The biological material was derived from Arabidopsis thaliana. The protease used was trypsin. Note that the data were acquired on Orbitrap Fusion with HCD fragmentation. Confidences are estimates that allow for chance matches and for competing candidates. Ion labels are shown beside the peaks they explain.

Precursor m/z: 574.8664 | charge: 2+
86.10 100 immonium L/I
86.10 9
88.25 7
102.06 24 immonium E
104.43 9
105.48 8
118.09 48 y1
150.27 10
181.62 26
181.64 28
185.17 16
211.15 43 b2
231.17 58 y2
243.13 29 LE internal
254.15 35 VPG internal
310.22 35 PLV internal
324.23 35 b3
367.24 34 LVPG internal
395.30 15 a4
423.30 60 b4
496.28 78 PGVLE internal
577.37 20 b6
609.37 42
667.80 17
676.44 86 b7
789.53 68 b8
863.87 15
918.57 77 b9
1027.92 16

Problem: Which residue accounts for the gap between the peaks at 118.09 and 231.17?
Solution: The match is leucine or isoleucine (L/I): gap 113.08, residue mass 113.08.

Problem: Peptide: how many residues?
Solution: Number of residues: 11.

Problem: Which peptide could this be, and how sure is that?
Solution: LPLVPGVLELV
Estimated confidence: 99%

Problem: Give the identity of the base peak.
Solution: m/z 86.10, ion immonium L/I, the immonium ion of leucine or isoleucine.